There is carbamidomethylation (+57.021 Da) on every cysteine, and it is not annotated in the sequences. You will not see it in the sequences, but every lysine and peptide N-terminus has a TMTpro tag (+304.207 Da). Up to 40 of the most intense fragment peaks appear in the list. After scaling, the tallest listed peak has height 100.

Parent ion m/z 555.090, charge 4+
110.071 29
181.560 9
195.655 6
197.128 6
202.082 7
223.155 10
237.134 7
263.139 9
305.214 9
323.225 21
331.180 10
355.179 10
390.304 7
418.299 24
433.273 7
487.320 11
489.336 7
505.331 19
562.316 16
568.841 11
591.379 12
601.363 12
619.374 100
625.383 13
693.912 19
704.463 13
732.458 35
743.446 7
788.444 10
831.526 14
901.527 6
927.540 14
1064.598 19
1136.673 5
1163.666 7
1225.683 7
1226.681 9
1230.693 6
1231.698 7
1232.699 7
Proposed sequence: no peptide assigned

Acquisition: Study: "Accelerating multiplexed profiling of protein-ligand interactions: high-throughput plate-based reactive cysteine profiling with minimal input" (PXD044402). Source species: Homo sapiens. The study develops a plate-based, low-input, 18-plex TMT reactive cysteine profiling platform and uses it to screen electrophile libraries and covalent drugs for cysteine engagement in native human cell proteomes. Compound-treated lysates are labelled with a desthiobiotin iodoacetamide probe, multiplexed with TMT, enriched on streptavidin and analysed by LC-MS/MS. Conditions of this sample: strain: HEK293T; material: cell lysate; extract: DBIA-labelled cysteine peptides, streptavidin enrichment. Proteolysis was carried out with trypsin. Note that the data were acquired on Orbitrap Eclipse with HCD fragmentation.